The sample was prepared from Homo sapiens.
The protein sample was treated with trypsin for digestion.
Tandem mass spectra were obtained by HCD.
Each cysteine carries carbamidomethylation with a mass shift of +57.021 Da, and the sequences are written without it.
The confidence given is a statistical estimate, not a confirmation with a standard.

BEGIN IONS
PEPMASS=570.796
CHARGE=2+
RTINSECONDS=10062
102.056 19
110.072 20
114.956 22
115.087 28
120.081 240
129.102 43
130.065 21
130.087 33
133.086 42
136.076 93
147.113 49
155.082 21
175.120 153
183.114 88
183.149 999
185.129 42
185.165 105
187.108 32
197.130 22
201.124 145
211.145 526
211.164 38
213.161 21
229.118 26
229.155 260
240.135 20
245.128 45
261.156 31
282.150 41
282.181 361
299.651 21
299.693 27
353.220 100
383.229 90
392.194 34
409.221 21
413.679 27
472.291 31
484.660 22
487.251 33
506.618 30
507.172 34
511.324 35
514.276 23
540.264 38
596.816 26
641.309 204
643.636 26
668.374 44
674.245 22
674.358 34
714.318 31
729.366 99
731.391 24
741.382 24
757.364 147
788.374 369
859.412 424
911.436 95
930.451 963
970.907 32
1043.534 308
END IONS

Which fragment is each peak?
175.120 y_1 +R | 409.221 y_3 +FS | 540.264 y_4 +M | 641.309 y_5 +T | 788.374 y_6 +F | 859.412 y_7 +A | 930.451 y_8 +A | 1043.534 y_9 +L | 211.145 b_2 +PL | 282.181 b_3 +A | 353.220 b_4 +A | 245.128 y_2-NH3 | 392.194 y_3-NH3 | 183.149 a_2 | 185.129 internal-LA | 120.081 F immonium

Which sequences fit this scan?
1. PLAAFTMFSR (prob. 99%)

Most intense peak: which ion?
The peak at m/z 183.149 is the ion a_2, which here means the first 2 residues (PL), charge 1+, minus CO.

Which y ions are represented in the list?
y1, y3, y4, y5, y6, y7, y8 and y9.

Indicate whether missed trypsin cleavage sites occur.
None were missed.

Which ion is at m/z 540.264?
Peak m/z 540.264 -> y_4: the last 4 residues (MFSR), charge 1+.